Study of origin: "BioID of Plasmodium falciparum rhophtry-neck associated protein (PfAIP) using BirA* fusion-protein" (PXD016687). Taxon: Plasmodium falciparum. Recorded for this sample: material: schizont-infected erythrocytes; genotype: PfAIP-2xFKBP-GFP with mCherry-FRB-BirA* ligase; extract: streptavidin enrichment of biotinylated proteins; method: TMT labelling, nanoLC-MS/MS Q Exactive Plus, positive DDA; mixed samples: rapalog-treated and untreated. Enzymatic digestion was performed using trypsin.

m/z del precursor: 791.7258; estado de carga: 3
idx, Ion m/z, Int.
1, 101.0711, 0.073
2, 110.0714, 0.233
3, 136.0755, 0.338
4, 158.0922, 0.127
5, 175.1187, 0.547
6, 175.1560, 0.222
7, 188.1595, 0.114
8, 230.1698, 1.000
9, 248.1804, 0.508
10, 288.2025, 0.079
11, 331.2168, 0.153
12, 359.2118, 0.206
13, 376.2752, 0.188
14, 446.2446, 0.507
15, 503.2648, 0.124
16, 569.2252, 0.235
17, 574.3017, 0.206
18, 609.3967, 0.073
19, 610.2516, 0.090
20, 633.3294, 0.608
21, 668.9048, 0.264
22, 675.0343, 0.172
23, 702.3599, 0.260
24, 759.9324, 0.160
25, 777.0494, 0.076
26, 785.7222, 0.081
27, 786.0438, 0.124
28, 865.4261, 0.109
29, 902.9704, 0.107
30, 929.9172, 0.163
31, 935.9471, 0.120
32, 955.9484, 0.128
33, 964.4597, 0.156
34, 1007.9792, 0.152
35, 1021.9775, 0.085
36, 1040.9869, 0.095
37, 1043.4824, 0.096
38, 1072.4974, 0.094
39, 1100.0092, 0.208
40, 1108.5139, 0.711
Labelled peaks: y1+ +R 175.1187; y2+ +L 288.2025; y16++ 935.9471; y17++ +G 964.4597; y18++ +N(+0.98) 1021.9775; b1+ +(+229.16)-T 331.2168; b2+ +N(+0.98) 446.2446; b3+ +G 503.2648; b4+ +A 574.3017; b17++ 1043.4824; y1-NH3+ 158.0922; y7-NH3+ 865.4261; y17-NH3++ 955.9484; precursor-H2O+++ 785.7222; precursor-NH3+++ 786.0438; PRYLDG internal 702.3599; immonium Q 101.0711; immonium Y 136.0755; cleaved tag 230.1698
Possible sequences:
* (+229.16)-TN(+0.98)GAEPRYLDGSGDFFQLR (moderate)
Precursor neutral mass: 2372.156 Da